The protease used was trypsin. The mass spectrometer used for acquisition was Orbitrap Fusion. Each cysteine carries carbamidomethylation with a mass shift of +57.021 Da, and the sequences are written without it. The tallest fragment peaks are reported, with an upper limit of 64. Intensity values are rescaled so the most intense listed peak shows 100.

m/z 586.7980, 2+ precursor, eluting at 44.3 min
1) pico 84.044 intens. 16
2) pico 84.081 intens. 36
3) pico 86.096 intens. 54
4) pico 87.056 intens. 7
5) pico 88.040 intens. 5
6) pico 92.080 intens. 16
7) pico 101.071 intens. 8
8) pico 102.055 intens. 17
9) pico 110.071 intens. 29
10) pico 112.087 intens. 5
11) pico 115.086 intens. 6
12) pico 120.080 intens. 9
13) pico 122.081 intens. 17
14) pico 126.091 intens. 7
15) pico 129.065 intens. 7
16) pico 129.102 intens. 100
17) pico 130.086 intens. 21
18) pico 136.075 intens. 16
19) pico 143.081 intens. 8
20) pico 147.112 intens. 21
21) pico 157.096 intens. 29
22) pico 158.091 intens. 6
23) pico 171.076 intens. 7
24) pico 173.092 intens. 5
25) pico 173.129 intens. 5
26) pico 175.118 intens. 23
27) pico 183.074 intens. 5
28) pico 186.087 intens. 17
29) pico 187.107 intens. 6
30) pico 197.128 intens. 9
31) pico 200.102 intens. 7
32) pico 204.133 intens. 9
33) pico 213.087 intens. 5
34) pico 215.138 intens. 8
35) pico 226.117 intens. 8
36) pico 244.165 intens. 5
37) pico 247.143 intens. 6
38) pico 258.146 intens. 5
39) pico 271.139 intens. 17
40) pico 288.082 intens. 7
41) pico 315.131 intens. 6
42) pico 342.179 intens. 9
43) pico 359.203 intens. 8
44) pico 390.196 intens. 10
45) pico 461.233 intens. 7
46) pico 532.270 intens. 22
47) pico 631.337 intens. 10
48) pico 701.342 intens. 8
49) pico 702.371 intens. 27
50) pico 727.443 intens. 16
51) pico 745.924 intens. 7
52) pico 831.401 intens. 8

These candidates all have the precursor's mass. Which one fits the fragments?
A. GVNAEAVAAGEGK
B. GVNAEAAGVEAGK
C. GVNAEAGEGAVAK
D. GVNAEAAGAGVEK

(A)
b and y ions with a match: 10 for A, 7 for B, 6 for C and 6 for D.

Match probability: 99%
Fragment ions:
immonium E-H2O 84.044
immonium K-NH3 84.081
immonium N 87.056
immonium E 102.055
a2 129.102
y1-NH3 130.086
y1 147.112
b2 157.096
y2-NH3 187.107
internal AAG 200.102
y2 204.133
b3 271.139
internal NAE 315.131
b4 342.179
y4 390.196
y5 461.233
y6 532.270
y7 631.337
y8 702.371